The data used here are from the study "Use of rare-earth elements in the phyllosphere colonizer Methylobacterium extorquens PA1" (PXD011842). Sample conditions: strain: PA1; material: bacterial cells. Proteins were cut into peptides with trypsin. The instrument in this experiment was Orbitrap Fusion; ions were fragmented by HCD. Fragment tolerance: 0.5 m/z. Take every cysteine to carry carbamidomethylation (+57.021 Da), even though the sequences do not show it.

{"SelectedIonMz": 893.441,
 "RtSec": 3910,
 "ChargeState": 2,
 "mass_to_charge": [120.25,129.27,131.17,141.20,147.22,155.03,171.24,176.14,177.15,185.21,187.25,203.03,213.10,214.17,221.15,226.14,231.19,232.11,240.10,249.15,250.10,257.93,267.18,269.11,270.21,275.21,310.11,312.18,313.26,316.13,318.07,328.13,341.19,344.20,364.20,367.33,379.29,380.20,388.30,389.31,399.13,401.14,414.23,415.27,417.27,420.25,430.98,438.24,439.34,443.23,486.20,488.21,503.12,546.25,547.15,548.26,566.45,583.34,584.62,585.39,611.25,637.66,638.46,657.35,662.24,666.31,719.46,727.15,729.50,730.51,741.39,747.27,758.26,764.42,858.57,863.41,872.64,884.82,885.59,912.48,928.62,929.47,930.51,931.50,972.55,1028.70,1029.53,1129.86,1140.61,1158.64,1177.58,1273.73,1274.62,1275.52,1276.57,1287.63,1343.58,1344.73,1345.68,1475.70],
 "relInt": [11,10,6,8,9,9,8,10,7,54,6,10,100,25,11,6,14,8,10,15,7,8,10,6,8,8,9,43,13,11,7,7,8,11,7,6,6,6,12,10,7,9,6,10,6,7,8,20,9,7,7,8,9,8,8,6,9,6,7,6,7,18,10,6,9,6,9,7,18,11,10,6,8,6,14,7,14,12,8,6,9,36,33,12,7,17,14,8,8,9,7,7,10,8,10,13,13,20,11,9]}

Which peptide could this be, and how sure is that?
VLVMGEEVAEYQGAYK
How sure: 99%

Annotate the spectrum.
147.22 = y1, 185.21 = a2, 213.10 = b2, 310.11 = y2, 312.18 = b3, 364.20 = y3-NH3, 415.27 = a4, 420.25 = y4-H2O, 438.24 = y4, 443.23 = b4, 566.45 = y5, 611.25 = b6-H2O, 729.50 = y6, 730.51 = y6 M+1, 758.26 = b7, 858.57 = y7, 912.48 = y8-NH3, 928.62 = b9, 929.47 = y8, 1028.70 = y9, 1029.53 = y9 M+1, 1140.61 = y10-NH3, 1343.58 = y12

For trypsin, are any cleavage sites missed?
There are none.

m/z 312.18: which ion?
m/z 312.18 corresponds to b3, i.e. the first 3 residues (VLV), charge 1+.

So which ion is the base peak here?
The m/z 213.10 peak is b2, meaning the first 2 residues (VL), charge 1+.